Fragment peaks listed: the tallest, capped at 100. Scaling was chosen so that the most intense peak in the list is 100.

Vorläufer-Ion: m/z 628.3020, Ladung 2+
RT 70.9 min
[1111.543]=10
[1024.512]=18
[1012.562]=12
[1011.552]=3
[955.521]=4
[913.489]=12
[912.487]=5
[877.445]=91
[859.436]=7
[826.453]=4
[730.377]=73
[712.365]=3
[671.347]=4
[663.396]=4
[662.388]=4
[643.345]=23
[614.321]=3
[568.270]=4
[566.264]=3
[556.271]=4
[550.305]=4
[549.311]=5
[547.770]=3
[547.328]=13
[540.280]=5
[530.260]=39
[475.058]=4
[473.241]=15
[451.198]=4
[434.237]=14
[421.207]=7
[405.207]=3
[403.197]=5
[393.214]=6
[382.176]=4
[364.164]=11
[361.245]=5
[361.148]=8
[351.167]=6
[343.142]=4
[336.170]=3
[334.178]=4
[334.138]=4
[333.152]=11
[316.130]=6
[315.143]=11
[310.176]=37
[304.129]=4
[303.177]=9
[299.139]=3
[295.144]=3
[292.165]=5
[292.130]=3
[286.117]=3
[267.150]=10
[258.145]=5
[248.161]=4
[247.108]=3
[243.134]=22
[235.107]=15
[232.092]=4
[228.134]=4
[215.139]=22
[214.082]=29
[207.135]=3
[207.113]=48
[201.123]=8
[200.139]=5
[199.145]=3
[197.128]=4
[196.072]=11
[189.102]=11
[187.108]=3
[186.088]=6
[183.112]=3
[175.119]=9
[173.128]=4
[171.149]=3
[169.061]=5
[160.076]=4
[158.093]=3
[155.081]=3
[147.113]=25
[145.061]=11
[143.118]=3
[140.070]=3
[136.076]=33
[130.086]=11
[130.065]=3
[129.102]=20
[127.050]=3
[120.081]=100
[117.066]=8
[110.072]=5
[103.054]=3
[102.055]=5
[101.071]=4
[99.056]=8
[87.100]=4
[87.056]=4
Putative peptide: GSSFFSLGYYK
Estimated confidence: confident
Modified residues: none | Monoisotopic mass: 1254.5921 Da | Cleavages seen: 9 of 10 | Species: Segatella baroniae
Identified fragments: 120.08: immonium F; 877.45: y7; 730.38: y6; 207.11: internal SF-28; 530.26: y4; 310.18: y2; 136.08: immonium Y; 214.08: b3-18; 147.11: y1; 643.35: y5; 129.10: y1-18; 1024.51: y8; 235.11: internal SF; 473.24: y3; 130.09: y1-17; 364.16: internal SFF-18; 145.06: b2; 1111.54: y9; 267.15: internal FF-28; 361.15: b4-18; 201.12: internal SL; 117.07: a2; 859.44: y7-18; 421.21: internal SLGY; 292.17: y2-18; 258.15: internal SLG; 232.09: b3; 173.13: internal SL-28; 334.18: internal LGY; 556.27: y9^2; 382.18: internal SFF; 295.14: internal FF; 127.05: b2-18; 183.11: internal SL-18; 712.37: y6-18
Probably co-isolated: LEVSYLGMITK, 2+, precursor 627.34. Ions: 243.13: b2; 248.16: y2; 361.25: y3; 662.39: y6; 912.49: y8; 1011.55: y9

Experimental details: Taxon: Segatella baroniae B14. Protein extraction, SDS-PAGE, in-gel tryptic digest, STAGE tips; nano-LC (C18, 110 min gradient) on Q Exactive HF-X, label-free quantification with MaxQuant. The sample: strain: B14; material: cells; medium: M2-B. Protease for the digest: trypsin. The spectra were recorded with HCD fragmentation.